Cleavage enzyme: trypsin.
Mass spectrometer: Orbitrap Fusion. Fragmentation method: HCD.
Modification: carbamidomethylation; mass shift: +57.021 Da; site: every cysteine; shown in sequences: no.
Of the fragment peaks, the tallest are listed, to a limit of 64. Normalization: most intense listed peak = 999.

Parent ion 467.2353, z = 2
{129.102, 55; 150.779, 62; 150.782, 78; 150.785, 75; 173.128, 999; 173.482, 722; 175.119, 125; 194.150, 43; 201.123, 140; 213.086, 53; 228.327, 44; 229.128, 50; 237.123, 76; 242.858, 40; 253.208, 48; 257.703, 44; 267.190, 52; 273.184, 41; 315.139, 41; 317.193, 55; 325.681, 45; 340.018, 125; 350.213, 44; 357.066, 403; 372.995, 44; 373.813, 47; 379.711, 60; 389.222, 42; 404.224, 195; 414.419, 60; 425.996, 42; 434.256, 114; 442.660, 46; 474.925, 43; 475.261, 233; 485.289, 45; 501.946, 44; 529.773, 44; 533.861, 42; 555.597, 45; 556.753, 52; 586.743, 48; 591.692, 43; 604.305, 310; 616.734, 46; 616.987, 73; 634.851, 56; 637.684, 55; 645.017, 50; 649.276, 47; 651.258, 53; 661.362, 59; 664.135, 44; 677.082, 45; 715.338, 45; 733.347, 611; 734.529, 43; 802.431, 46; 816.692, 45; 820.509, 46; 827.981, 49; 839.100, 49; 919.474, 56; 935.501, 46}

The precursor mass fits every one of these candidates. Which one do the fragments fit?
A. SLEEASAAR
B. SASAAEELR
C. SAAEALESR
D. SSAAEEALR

Candidate A, SLEEASAAR.

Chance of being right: 0.99
Assigned peaks:
a2: 173.128
y7: 733.347
y6: 604.305
y5: 475.261
y4: 404.224
b2: 201.123
y1: 175.119
y3: 317.193
y2-NH3: 229.128
y7-H2O: 715.338